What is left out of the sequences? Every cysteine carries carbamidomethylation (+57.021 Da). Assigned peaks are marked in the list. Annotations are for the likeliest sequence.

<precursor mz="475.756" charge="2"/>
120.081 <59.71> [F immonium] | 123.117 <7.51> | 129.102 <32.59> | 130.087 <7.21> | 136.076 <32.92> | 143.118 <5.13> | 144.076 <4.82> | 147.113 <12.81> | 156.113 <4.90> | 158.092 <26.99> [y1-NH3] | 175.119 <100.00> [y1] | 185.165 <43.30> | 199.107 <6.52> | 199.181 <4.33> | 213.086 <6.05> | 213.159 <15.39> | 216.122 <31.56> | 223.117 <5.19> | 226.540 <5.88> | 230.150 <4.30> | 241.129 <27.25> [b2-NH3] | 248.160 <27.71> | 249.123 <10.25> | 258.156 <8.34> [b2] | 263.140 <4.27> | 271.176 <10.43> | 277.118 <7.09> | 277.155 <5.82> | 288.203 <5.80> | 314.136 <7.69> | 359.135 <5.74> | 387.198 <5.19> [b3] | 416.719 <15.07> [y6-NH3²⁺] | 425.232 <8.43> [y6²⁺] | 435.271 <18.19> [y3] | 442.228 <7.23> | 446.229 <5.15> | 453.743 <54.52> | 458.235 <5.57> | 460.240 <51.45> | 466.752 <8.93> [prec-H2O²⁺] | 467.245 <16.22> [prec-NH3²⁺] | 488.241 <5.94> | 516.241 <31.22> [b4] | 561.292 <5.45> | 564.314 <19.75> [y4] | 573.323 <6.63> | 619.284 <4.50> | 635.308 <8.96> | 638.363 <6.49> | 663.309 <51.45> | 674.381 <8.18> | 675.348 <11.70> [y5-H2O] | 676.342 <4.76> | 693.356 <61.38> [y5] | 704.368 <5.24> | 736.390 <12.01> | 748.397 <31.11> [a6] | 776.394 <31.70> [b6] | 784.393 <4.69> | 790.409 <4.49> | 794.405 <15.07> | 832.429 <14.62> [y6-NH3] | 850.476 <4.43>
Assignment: TREELFR
Certainty: weak
Could also be: TREEFLR - weak

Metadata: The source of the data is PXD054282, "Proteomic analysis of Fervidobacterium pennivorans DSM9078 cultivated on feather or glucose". Source organism: Fervidobacterium pennivorans DSM 9078. Digestion enzyme: trypsin. The instrument used was Orbitrap Exploris 480.